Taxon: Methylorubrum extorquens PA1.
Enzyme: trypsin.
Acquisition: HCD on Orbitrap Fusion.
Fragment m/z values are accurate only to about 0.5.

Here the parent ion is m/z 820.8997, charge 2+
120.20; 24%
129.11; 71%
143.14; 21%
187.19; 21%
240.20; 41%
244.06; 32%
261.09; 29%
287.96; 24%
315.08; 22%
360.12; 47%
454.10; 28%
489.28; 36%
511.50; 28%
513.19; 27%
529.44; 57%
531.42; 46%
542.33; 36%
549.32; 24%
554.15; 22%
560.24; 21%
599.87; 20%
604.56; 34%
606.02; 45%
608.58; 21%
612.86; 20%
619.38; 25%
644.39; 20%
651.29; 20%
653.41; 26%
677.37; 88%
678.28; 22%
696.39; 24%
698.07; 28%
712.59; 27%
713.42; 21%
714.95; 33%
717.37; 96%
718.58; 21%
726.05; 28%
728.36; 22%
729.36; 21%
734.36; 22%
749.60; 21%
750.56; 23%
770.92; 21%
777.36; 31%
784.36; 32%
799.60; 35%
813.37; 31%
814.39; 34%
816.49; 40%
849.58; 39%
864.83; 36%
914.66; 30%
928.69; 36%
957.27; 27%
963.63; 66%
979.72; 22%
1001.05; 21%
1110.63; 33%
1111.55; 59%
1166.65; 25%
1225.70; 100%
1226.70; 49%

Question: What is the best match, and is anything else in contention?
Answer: TGEKDFFVLEDNAR, probability 99%

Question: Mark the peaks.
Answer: 360.12 -> y3, 717.37 -> y6, 816.49 -> y7, 963.63 -> y8, 1110.63 -> y9, 1225.70 -> y10, 677.37 -> y11++, 287.96 -> b3, 531.42 -> b5, 1166.65 -> b10, 513.19 -> b5-H2O, 604.56 -> y5 or y10-H2O++, 120.20 -> imm F, 1226.70 -> y10 iso1

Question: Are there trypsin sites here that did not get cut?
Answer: The peptide has 1, after K4.

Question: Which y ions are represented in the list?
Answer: y3, y6, y7, y8, y9, y10 and y11.

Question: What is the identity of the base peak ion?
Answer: Identity of m/z 1225.70: y10 - the last 10 residues (DFFVLEDNAR), charge 1+.

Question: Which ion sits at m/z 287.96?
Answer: Ion b3 is the peak at m/z 287.96: the first 3 residues (TGE), charge 1+.